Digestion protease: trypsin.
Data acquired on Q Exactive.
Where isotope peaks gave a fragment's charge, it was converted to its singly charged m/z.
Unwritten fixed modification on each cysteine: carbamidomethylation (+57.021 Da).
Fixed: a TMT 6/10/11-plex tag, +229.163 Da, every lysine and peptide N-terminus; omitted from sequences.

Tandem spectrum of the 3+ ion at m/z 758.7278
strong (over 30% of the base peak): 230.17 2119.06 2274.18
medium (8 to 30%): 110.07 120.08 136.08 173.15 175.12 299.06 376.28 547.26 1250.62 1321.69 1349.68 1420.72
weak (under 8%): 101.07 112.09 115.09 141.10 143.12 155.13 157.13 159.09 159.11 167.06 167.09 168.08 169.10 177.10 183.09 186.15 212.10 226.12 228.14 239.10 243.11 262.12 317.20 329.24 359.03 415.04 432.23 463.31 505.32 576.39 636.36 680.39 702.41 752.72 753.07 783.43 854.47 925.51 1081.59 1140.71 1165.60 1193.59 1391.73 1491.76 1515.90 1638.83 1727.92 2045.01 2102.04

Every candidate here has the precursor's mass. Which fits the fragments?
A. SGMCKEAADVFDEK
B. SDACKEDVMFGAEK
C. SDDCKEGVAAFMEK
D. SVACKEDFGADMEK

Selected: C, SDDCKEGVAAFMEK. Ion matches (b and y): 3 for A, 4 for B, 17 for C and 5 for D.

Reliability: confident, 99%
Peak identities:
120.08: imm F
228.14: internal-GVA
230.17: intact tag
317.20: b1+
376.28: y1+
432.23: b2+
505.32: y2+
547.26: b3+
636.36: y3+
752.72: precursor-H2O+++
783.43: y4+
854.47: y5+
925.51: y6+
1081.59: y8+
1165.60: a6+
1193.59: b6+
1250.62: b7+
1321.69: a8+
1349.68: b8+
1420.72: b9+
1491.76: b10+
1638.83: b11+
1727.92: y11+
2274.18: precursor+